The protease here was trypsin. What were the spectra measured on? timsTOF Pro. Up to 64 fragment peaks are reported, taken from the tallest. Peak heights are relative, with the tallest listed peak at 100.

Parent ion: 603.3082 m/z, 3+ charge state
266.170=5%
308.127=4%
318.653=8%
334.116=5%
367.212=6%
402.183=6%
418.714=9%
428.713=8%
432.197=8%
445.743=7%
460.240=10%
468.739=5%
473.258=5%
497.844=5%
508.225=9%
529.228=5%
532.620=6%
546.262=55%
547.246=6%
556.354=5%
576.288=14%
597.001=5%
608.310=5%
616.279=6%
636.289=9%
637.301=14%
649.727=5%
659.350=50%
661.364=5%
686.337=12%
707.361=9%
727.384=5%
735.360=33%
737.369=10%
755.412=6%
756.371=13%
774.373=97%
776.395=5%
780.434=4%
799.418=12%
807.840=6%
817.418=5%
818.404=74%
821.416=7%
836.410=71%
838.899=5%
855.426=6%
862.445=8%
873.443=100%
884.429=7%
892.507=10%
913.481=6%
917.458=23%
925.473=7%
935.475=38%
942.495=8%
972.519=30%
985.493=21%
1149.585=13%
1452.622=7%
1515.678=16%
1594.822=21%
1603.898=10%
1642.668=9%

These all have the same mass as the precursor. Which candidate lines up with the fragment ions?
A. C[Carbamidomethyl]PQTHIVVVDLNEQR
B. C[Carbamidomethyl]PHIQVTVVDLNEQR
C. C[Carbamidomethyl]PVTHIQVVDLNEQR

(B)

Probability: 99%
Fragment ions: 318.653 b(5)^2+ | 418.714 b(7)^2+ | 428.713 y(7)-17^2+ | 508.225 b(4) | 529.228 y(4)-17 | 546.262 y(4) | 636.289 b(5) | 659.350 y(5) | 735.360 b(6) | 756.371 y(6)-18 | 774.373 y(6) | 817.418 b(14)^2+ | 818.404 b(7)-18 | 836.410 b(7) | 855.426 y(7)-18 | 873.443 y(7) | 917.458 b(8)-18 | 935.475 b(8) | 972.519 y(8) | 1149.585 b(10)